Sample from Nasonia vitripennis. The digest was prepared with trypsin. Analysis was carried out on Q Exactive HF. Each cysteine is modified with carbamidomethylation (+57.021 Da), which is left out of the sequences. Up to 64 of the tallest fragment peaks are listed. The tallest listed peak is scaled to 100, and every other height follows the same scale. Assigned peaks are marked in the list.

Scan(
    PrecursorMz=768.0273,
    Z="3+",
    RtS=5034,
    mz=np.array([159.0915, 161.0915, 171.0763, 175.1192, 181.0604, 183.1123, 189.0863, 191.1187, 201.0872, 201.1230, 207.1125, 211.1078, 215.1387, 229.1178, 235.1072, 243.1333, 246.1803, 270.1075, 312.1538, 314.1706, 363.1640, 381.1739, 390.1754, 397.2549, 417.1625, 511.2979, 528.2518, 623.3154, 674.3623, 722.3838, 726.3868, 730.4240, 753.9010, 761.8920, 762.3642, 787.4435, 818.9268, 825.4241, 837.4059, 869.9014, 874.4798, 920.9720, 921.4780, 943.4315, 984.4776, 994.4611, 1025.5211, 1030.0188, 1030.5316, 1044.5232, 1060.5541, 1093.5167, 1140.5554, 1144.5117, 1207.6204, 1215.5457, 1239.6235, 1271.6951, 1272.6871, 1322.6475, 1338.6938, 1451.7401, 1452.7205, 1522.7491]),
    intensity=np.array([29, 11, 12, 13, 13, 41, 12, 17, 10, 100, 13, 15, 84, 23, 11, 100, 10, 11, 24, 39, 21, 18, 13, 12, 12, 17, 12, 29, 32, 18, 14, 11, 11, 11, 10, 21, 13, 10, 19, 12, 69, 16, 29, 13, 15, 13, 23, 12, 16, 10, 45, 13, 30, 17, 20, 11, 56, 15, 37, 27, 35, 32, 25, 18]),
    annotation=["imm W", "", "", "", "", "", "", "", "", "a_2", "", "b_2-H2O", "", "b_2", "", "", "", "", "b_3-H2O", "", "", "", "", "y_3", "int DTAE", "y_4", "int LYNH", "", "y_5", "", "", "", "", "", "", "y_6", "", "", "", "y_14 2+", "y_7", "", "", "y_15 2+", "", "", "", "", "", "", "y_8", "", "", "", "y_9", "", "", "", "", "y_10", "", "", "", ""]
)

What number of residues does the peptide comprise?
19 residues long.

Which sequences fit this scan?
EVTSFDTAEDFWSLYNHIK (confidence 0.99)